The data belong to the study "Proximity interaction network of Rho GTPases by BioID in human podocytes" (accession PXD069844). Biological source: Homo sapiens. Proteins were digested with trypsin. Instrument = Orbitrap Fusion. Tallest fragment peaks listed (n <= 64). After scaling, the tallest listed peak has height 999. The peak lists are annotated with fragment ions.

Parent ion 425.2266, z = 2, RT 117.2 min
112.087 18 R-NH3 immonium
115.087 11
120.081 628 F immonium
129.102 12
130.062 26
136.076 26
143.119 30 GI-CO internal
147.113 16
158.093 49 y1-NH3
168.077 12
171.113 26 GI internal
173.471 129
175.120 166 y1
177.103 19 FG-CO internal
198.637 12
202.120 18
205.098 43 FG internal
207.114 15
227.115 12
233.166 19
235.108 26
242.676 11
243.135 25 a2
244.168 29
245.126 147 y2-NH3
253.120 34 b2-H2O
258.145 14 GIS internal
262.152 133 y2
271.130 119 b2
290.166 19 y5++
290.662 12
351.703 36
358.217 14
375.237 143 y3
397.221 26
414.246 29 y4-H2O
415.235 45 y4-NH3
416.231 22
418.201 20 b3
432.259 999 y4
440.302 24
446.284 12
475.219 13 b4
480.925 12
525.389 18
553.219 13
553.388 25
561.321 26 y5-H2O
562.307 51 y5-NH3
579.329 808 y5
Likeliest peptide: [Formyl]-EIFGISR (confidence 0.85); or another sequence or form (confidence 0.15)
Modified residues: formylation on the N-terminus
Molecular formula: C38H60N10O12
Precursor error: -0.7 ppm
Matched intensity: 86%
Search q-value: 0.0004
Organism: Escherichia coli